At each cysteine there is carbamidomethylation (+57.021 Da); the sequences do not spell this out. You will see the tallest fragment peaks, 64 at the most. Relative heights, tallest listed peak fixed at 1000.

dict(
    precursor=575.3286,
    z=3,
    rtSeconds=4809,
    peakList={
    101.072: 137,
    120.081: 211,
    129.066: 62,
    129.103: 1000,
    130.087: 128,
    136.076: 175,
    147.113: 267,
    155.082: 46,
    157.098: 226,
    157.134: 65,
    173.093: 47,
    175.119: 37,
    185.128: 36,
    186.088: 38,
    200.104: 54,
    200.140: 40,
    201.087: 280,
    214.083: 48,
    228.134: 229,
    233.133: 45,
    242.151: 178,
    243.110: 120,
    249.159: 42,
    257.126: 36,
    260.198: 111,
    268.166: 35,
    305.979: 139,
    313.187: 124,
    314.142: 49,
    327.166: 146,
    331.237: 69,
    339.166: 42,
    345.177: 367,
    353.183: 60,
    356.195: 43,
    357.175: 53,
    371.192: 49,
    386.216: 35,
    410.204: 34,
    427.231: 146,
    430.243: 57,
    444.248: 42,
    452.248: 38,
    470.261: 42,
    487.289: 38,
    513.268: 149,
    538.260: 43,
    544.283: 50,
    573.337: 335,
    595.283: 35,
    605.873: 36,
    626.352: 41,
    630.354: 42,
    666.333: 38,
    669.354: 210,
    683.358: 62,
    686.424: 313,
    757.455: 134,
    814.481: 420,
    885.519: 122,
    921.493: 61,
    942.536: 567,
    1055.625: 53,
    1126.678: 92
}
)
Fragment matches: 101.072 (immonium Q), 129.066 (GA internal), 129.103 (a2), 130.087 (y1-NH3), 147.113 (y1), 157.098 (b2), 157.134 (AI-CO internal), 173.093 (AE-CO internal), 185.128 (AI internal), 186.088 (GAG internal), 200.104 (QA internal), 200.140 (a3), 201.087 (AE internal), 228.134 (b3), 242.151 (IQ internal), 243.110 (NQ internal), 257.126 (GAGA internal), 260.198 (y2), 313.187 (IQA internal), 331.237 (y3), 339.166 (b4-H2O), 353.183 (EIQ-H2O internal), 356.195 (LNQ internal), 357.175 (b4), 371.192 (EIQ internal), 427.231 (ALNQ internal), 452.248 (b5-H2O), 470.261 (b5), 573.337 (y5), 669.354 (b7), 686.424 (y6), 757.455 (y7), 814.481 (y8), 885.519 (y9), 942.536 (y10), 1055.625 (y11), 1126.678 (y12)
Top hit: GVAEIQAIGAGALNQAIK - confident
Modifications: none
Calculated monoisotopic mass: 1722.9628 Da
Precursor mass error: +0.7 ppm
Share of listed intensity explained: 74%
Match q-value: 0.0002
From protein: Stage V sporulation protein S (spoVS, Q187P4)
Position in protein: 27-44
Precursor neutral mass: 1722.964 Da

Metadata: The sample under study is from Clostridioides difficile 630. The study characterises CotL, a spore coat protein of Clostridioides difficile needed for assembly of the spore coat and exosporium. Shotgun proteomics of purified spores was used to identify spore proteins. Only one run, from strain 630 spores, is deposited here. Experimental condition: strain: 630; material: spores; extract: total spore proteins, urea 8 M. Protease used: trypsin. The fragmentation method was HCD, and the measurements were made on Q Exactive HF.